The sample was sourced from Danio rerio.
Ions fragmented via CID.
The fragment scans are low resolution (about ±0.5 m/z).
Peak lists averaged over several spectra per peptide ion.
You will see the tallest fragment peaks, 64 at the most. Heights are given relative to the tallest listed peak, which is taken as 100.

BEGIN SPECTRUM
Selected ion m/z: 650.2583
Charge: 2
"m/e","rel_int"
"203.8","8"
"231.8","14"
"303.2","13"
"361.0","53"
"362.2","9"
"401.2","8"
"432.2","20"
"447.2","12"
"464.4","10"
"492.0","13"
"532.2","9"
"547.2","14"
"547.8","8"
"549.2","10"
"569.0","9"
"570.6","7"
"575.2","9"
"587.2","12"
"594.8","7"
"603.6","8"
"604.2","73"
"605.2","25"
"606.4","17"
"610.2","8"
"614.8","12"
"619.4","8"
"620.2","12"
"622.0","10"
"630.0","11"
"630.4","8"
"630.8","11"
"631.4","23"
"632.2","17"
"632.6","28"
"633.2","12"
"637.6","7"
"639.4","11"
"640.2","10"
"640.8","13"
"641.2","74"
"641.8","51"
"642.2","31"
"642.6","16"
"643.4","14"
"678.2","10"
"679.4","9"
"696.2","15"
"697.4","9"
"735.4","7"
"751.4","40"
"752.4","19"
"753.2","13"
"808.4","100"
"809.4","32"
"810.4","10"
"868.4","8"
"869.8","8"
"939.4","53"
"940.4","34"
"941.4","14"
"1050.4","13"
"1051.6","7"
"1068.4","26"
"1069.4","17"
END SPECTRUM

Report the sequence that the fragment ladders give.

The precursor's neutral mass is 1298.502 Da, given m/z 650.2583 and charge 2+.

y-ion ladder, read starting at the C-terminus, from H2O plus a proton (19.018):
y2 303.2: +284.2 = a gap consistent with F + H, or H + M(+15.99), or K/Q + R
y3 432.2: +129.0 = E
y4 547.2: +115.0 = D
y5 604.2: +57.0 = G
y6 751.4: +147.2 = F
y7 808.4: +57.0 = G
y8 939.4: +131.0 = M
y9 1068.4: +129.0 = E
Subtracting the last y ion from MH+: 231.1 = a gap consistent with C + K/Q

b fragments, read from the N-terminus, starting with one proton (1.007):
b 361.0: +360.0 = an unresolved gap
b 492.0: +131.0 = M
b 549.2: +57.2 = G
b 696.2: +147.0 = F
b 868.4: +172.2 = a gap consistent with A + T, or D + G
Remaining mass between the last b ion and MH+ - H2O: 413.1 = an unresolved gap

These singly charged ions give only part of the sequence: {231.1}EMGFGDE{284.2}.

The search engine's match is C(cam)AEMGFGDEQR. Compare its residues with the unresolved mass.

C(cam)A weighs 231.068, for the gap of 231.1.
QR weighs 284.160, for the gap of 284.2.
Whole peptide: calculated 1298.502 Da, measured 1298.502.

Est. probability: 0.99
Marked peaks: 303.2 = y2 | 432.2 = y3 | 547.2 = y4 | 604.2 = y5 | 751.4 = y6 | 808.4 = y7 | 939.4 = y8 | 1068.4 = y9 | 570.6 = y10 2+ | 361.0 = b3 | 492.0 = b4 | 549.2 = b5 | 696.2 = b6 | 868.4 = b8 | 587.2 = y5-NH3 | 1050.4 = y9-H2O | 678.2 = b6-H2O | 735.4 = b7-H2O | 641.2 = prec-H2O 2+ | 605.2 = y5 M+1 | 752.4 = y6 M+1 | 809.4 = y7 M+1 | 940.4 = y8 M+1 | 1051.6 = y9-H2O M+1 | 1069.4 = y9 M+1